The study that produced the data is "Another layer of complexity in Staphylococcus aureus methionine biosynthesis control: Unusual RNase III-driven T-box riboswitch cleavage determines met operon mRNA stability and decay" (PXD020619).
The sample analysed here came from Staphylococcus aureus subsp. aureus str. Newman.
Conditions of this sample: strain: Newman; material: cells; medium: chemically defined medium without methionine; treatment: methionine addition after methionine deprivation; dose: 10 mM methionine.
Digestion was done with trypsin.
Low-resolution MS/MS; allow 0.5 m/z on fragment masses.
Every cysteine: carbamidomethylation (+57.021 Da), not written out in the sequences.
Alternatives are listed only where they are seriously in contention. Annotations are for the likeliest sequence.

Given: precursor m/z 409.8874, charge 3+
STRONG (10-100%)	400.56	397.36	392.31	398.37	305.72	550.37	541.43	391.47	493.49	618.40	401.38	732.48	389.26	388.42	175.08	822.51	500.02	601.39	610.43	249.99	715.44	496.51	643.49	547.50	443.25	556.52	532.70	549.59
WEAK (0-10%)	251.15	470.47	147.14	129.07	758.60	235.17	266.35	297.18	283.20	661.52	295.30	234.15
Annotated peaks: 147.14 = y1; 397.36 = y3; 496.51 = y4; 610.43 = y5; 305.72 = y5++; 822.51 = y7; 493.49 = y8++; 550.37 = y9++; 618.40 = b5; 732.48 = b6; 541.43 = b9++; 266.35 = y2-H2O; 389.26 = b3-NH3; 601.39 = b5-NH3; 715.44 = b6-NH3
Match: KNYPDNVIHK (prob. 99%)
Modifications: none
Chemical formula: C55H86N16O16
Explained intensity: 46%
Bonds covered: 7 of 9
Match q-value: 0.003
Protein: Pyruvate carboxylase (pycA, A0A0H3JRU9)
Position in protein: 622-631
Species: Staphylococcus aureus
Precursor neutral mass: 1226.640 Da
Cleavage: one end was not made by the enzyme